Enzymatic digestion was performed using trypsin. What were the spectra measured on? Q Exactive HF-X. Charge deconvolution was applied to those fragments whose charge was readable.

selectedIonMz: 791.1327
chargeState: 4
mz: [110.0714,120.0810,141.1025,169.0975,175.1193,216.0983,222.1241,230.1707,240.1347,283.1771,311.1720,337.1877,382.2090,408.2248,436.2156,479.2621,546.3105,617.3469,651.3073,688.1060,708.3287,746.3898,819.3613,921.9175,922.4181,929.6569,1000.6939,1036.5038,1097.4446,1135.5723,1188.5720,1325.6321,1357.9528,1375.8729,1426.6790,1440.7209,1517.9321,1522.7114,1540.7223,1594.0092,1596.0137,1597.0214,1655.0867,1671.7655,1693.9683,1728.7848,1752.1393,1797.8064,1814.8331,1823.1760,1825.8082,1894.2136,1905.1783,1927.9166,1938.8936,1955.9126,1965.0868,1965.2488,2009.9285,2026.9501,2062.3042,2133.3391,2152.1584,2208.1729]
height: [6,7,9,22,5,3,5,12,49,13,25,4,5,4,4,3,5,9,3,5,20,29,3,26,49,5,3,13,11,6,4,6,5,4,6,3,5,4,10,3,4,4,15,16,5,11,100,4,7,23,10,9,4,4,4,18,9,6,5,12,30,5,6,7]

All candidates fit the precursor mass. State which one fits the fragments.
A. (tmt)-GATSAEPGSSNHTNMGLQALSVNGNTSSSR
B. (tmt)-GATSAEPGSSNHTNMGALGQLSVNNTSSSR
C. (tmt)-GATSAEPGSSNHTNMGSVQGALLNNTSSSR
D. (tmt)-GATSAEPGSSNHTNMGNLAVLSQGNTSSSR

D, peptide (tmt)-GATSAEPGSSNHTNMGNLAVLSQGNTSSSR. Matches (b and y ions) = 13 for A, 12 for B, 12 for C and 18 for D.

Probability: 99%
Peak assignments: y1 = 175.12; y4 = 436.22; y6 = 651.31; y7 = 708.33; y10 = 1036.50; y11 = 1135.57; b4 = 546.31; b5 = 617.35; b6 = 746.39; b11 = 1188.57; b12 = 1325.63; b13 = 1426.68; b14 = 1540.72; b15 = 1671.77; b16 = 1728.78; b17++ = 921.92; b18 = 1955.91; b19 = 2026.95; y8-NH3 = 819.36; b14-H2O = 1522.71; b17-NH3 = 1825.81; b18-NH3 = 1938.89; b19-NH3 = 2009.93; a18 = 1927.92; imm(H) = 110.07; cleaved tag = 230.17; b17++ isotope = 922.42